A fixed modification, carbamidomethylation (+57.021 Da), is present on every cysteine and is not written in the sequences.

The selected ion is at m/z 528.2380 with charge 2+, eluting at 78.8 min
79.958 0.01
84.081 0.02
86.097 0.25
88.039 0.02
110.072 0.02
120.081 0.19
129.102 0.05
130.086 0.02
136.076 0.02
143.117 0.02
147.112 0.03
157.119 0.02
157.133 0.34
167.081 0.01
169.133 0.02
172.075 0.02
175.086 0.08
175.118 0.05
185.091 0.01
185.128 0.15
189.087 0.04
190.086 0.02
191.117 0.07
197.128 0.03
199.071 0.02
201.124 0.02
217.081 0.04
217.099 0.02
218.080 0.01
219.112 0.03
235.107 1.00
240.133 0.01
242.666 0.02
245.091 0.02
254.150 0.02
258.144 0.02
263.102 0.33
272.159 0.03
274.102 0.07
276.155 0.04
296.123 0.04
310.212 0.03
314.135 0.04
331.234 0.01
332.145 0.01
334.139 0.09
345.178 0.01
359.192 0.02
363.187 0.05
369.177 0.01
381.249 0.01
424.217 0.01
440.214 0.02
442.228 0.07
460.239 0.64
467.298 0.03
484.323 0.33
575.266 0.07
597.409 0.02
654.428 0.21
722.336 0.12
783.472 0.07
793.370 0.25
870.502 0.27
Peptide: DFAFDPSEK
Chance of being right: 0.99
Also possible: none in contention
PTMs: none; Precursor mass error: +0.7 ppm; Share of listed intensity explained: 59%; Bonds covered: 7 of 8; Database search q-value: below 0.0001
Interpreted peaks:
79.958 0.01 unassigned
84.081 0.02 immonium K-17
86.097 0.25 unassigned
88.039 0.02 a1
110.072 0.02 unassigned
120.081 0.19 immonium F
129.102 0.05 y1-18
130.086 0.02 y1-17
136.076 0.02 unassigned
143.117 0.02 unassigned
147.112 0.03 y1
157.119 0.02 unassigned
157.133 0.34 unassigned
167.081 0.01 int. PS-18
169.133 0.02 unassigned
172.075 0.02 unassigned
175.086 0.08 unassigned
175.118 0.05 unassigned
185.091 0.01 int. PS
185.128 0.15 unassigned
189.087 0.04 int. SE-28
190.086 0.02 unassigned
191.117 0.07 int. FA-28
197.128 0.03 unassigned
199.071 0.02 int. SE-18
201.124 0.02 unassigned
217.081 0.04 int. SE
217.099 0.02 unassigned
218.080 0.01 unassigned
219.112 0.03 int. FA
235.107 1.00 a2
240.133 0.01 unassigned
242.666 0.02 unassigned
245.091 0.02 b2-18
254.150 0.02 unassigned
258.144 0.02 y2-18
263.102 0.33 b2
272.159 0.03 unassigned
274.102 0.07 unassigned
276.155 0.04 y2
296.123 0.04 int. PSE-18
310.212 0.03 unassigned
314.135 0.04 int. PSE
331.234 0.01 unassigned
332.145 0.01 unassigned
334.139 0.09 b3
345.178 0.01 y3-18
359.192 0.02 unassigned
363.187 0.05 y3
369.177 0.01 unassigned
381.249 0.01 unassigned
424.217 0.01 unassigned
440.214 0.02 unassigned
442.228 0.07 y4-18
460.239 0.64 y4
467.298 0.03 unassigned
484.323 0.33 unassigned
575.266 0.07 y5
597.409 0.02 unassigned
654.428 0.21 unassigned
722.336 0.12 y6
783.472 0.07 unassigned
793.370 0.25 y7
870.502 0.27 unassigned
Probably co-isolated: ALSEGIPVIR [z=2] - y1 at 175.118, b2 at 185.128, b3 at 272.159, y4 at 484.323, y5 at 597.409, y6 at 654.428, y7 at 783.472, y8 at 870.502

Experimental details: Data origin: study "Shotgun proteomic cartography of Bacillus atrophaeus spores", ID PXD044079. The sample material stems from Bacillus atrophaeus ATCC 9372. Recorded for this sample: strain: ATCC 9372; material: spores; extract: SDS-PAGE single band, trypsin digest. The digestion used trypsin. Measured on Q Exactive HF.